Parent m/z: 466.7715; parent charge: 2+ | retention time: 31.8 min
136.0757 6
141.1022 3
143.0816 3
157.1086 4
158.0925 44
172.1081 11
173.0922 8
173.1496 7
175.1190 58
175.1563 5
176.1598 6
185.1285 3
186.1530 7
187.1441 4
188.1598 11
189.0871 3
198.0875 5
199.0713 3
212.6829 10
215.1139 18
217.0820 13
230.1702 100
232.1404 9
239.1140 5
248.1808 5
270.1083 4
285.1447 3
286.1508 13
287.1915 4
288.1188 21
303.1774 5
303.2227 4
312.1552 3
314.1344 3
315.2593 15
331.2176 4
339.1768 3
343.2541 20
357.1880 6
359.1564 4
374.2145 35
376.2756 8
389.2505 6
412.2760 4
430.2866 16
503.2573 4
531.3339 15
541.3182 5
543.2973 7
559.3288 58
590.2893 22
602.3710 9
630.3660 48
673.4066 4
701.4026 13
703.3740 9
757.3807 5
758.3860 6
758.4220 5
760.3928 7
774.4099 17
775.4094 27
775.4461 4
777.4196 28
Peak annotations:
  230.1702 whole tag
  559.3288 b3
  175.1190 y1
  630.3660 b4
  158.0925 y1-NH3
  374.2145 y4
  590.2893 y6
  288.1188 int SEA
  343.2541 b1
  215.1139 y2-NH3
  430.2866 b2
  315.2593 a1
  531.3339 a3
  701.4026 b5
  217.0820 int SE
  286.1508 y3-NH3
  602.3710 a4
  232.1404 y2
  357.1880 y4-NH3
  541.3182 b3-H2O
  303.1774 y3
  758.4220 b6
  270.1083 int SEA-H2O
  673.4066 a5
  359.1564 int SEAA
  412.2760 b2-H2O
  503.2573 y5
  157.1086 y1-H2O
  199.0713 int SE-H2O
  189.0871 int SE-CO
  143.0816 int AA
Potential peptides:
1) (+229.16)-LSEAAGR (0.99)
Molecular formula: C36[13C]4H70N11[15N]O13; Calculated monoisotopic mass: 931.5290 Da; Share of listed intensity explained: 70%; From protein: Peroxisomal biogenesis factor 19 (Pex19, Q8VCI5); Location: 108-114; Order not shown by the fragments: none

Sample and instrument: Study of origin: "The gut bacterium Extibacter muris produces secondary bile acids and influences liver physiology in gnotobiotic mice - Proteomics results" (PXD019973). The sample originates from Mus musculus. Conditions of this sample: material: liver. Proteolytic enzyme: trypsin. MS instrument: Q Exactive HF.